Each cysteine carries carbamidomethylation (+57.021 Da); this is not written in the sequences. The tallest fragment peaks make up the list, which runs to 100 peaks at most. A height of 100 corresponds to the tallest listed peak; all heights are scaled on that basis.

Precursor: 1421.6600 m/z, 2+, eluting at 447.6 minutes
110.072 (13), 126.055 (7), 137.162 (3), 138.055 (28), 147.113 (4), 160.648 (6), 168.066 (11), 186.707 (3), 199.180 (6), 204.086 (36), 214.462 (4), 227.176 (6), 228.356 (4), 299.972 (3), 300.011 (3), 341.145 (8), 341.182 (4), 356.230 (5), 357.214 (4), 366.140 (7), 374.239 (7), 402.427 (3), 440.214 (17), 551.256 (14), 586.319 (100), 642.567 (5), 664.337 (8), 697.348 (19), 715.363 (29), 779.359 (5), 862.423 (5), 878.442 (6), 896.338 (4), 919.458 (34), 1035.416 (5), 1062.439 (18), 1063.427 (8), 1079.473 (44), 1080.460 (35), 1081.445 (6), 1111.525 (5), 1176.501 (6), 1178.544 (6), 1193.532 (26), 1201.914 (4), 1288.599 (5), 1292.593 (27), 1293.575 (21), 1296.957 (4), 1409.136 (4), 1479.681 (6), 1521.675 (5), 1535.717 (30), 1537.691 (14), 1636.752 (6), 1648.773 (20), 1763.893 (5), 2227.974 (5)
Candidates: {"ILASSCCSSNILGSVNVCGFEPDQVK via the M+1 peak": "85%"}
Mods: only the fixed ones | Molecular formula: C118H193N33O42S3 | Calculated mass: 2840.3143 Da | Matched intensity: 64% | Bond coverage: 13 of 25 | Protein: Outer dense fiber protein 1 (ODF1, Q14990) | Protein positions: 115-140 | Species: Homo sapiens | Order taken from the database: A3-N10, G13-V15, P22-D23, Q24-V25
Matched peaks:
y1+ 147.113
a2+ 199.180
b2+ 227.176
internal-PDQ 341.145
y3-H2O+ 356.230
y3-NH3+ 357.214
y3+ 374.239
internal-PDQV 440.214
y5+ 586.319
y6-H2O+ 697.348
y6+ 715.363
y7+ 862.423
y8+ 919.458
b10-H2O+ 1062.439
b10-NH3+ 1063.427
y9+ 1079.473
b10+ 1080.460
b11-NH3+ 1176.501
y10+ 1178.544
b11+ 1193.532
b12-H2O+ 1288.599
y11+ 1292.593
y14+ 1535.717
y15+ 1648.773

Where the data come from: organism=Homo sapiens. Sample details: material: ejaculated spermatozoa. The protease used was trypsin. Fragment ions were generated by HCD.